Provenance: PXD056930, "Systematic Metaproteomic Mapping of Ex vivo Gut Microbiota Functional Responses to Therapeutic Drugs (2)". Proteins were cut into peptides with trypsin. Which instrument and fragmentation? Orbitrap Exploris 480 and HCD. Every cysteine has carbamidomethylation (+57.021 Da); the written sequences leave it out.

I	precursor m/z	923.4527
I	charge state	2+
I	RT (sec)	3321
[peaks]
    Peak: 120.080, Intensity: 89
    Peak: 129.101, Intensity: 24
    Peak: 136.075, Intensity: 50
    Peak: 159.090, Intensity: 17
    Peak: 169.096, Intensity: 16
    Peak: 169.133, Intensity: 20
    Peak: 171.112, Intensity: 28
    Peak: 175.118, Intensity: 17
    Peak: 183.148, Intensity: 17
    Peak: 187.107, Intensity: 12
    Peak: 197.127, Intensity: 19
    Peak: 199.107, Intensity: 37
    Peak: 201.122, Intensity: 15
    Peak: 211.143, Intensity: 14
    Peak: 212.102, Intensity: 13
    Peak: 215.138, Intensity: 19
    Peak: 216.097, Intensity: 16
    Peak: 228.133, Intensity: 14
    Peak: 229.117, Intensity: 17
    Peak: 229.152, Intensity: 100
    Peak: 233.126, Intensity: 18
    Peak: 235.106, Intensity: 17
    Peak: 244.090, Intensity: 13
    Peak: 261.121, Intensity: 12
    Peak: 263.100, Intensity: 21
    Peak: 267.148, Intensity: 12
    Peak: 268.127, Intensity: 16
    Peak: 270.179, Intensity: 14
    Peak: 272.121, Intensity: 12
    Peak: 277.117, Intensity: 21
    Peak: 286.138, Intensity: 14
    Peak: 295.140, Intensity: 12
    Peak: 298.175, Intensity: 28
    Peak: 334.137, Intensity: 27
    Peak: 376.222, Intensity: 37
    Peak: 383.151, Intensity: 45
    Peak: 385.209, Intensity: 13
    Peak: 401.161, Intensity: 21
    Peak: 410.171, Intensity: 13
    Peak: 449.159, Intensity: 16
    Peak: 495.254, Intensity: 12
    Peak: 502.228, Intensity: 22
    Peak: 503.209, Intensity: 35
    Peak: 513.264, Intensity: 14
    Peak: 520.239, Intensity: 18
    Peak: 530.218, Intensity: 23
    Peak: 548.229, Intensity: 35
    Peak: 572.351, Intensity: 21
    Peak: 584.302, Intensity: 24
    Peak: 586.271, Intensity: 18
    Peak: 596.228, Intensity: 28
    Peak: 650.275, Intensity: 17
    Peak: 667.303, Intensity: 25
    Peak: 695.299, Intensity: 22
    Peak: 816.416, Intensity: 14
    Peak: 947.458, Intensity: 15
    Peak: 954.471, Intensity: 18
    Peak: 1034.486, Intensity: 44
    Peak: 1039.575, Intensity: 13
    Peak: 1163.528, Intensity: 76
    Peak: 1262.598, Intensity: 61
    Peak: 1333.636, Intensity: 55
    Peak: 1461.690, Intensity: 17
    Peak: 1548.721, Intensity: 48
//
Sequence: TPVSQAVESMEDAIAAAR
Confidence in the match: very strong
Other possibilities: none
Chemical formula: C76H128N22O29S; Precursor error: -1.6 ppm; Share of listed intensity explained: 33%; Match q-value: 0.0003; Residues the ladder does not order: T1-P2, E11-D12, A13-A17
Peak annotations: y11 at 1163.528; y12 at 1262.598; y13 at 1333.636; y15 at 1548.721; y10 at 1034.486; b2 at 199.107; b3 at 298.175; a2 at 171.112; b6 at 584.302; y6 at 572.351; y1 at 175.118; y14 at 1461.690; y9 at 947.458; a3 at 270.179; b5 at 513.264; y8 at 816.416; b4 at 385.209; b5-18 at 495.254